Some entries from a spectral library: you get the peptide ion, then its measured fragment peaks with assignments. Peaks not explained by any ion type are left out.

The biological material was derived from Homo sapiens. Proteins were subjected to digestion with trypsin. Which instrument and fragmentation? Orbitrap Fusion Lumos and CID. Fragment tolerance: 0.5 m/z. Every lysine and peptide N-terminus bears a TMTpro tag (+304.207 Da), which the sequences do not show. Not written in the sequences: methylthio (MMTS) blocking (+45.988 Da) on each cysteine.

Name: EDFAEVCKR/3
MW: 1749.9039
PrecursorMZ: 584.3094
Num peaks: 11
428.4 766 y4++
434.3 43 b1
549.3 518 b2
550.3 151 b2 13C
602.1 999 y7++
696.3 88 b3
697.3 37 b3 13C
756.5 39 y3
767.4 70 b4
896.3 292 b5
897.4 183 b5 13C
Confidence in the match: 99%

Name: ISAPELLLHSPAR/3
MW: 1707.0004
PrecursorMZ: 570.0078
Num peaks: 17
284.2 138 y5++
343.2 183 y3
397.3 123 y7++
430.3 689 y4
453.8 240 y8++
458.4 380 b6++
514.8 339 b7++
564.1 999 parent-H2O+++
576.4 186 b3
640.0 437 b9++
680.4 463 y6
793.4 164 y7
802.5 450 b5
803.4 120 b5 13C
915.5 289 b6
916.5 159 b6 13C
1141.7 199 b8
Confidence in the match: 99%

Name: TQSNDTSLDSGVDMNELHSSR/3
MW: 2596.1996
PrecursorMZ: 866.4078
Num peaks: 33
349.1 305 y3
486.2 539 y4
534.3 278 b2
599.3 363 y5
622.9 229 y11++
657.5 213 y12-H2O++
666.2 347 y12++
715.0 199 y13-H2O++
724.0 218 y13++
728.2 213 y6
735.4 168 b4
824.0 241 y15++
842.4 487 y7
843.3 194 y7 13C
951.4 454 b6
973.5 414 y8
974.5 234 y8 13C
1000.1 618 b16++
1020.5 199 b7-H2O
1038.4 281 b7
1088.5 999 y9
1089.5 353 y9 13C
1125.0 803 b18++
1151.6 324 b8
1168.6 167 b19++
1187.6 326 y10
1244.5 349 y11
1266.6 446 b9
1267.6 241 b9 13C
1331.5 310 y12
1332.6 212 y12 13C
1353.6 180 b10
1446.5 258 y13
Confidence in the match: 99%

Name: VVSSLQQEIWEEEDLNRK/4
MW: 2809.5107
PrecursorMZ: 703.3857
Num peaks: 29
361.4 50 y3++
404.3 51 b1
451.3 195 y1
452.3 30 y1 13C
475.4 118 a2 or y5++
503.3 47 b2
523.9 92 b7++
540.0 96 y6++
588.5 527 b8++
604.4 173 y7++
645.0 506 b9++
659.5 135 b4-H2O
668.9 392 y8++
674.5 147 y13+++
677.4 82 b4
678.5 36 b4 13C
738.1 161 b10++
762.1 999 y9++
790.5 136 b5
791.4 56 b5 13C
818.5 403 y10++
883.1 229 y11++
918.5 93 b6
919.4 44 b6 13C
946.9 111 y12++
1011.2 68 y13++
1046.5 49 b7
1175.6 27 b8
1288.7 31 b9
Confidence in the match: 99%

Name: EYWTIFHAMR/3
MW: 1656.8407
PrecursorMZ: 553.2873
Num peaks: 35
257.7 120 y4++
306.2 87 y2
331.3 309 y5++
377.2 297 y3
378.3 66 y3 13C
387.9 193 y6++
438.4 153 y7++
442.7 104 b4++
490.4 233 b5-H2O++
514.2 706 y4
515.3 108 y4 13C
531.2 50 y8++
547.4 390 parent-H2O+++
597.3 292 b2
598.3 64 b2 13C
612.7 35 y9++
641.5 183 b7++
661.3 999 y5
662.3 313 y5 13C
676.8 68 b8++
742.6 70 b9++
755.3 137 a3
774.4 292 y6
775.3 101 y6 13C
783.4 250 b3
784.3 74 b3 13C
866.5 324 b4-H2O
867.4 113 b4-H2O 13C
875.4 193 y7
876.4 66 y7 13C
884.4 365 b4
885.4 97 b4 13C
997.5 178 b5
998.5 87 b5 13C
1144.6 93 b6
Confidence in the match: 99%

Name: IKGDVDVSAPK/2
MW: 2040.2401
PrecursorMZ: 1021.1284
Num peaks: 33
451.3 95 y1
548.3 999 y2
549.3 164 y2 13C
619.3 157 y3
706.4 231 y4
707.3 71 y4 13C
787.4 34 y5-H2O
805.5 589 y5
806.6 114 y5 13C
812.7 113 y10++
822.7 51 a2
850.6 282 b2
851.6 41 b2 13C
907.6 33 b3
920.5 79 y6
1001.6 32 y7-H2O
1012.3 233 parent-H2O++
1121.7 119 b5
1122.6 37 b5 13C
1191.6 205 y9
1192.7 41 y9 13C
1236.7 572 b6
1237.7 168 b6 13C
1335.8 422 b7
1336.8 143 b7 13C
1404.8 42 b8-H2O
1422.8 241 b8
1423.9 51 b8 13C
1465.8 39 a9
1475.9 371 b9-H2O
1493.9 521 b9
1494.9 201 b9 13C
1624.0 88 y10
Confidence in the match: 99%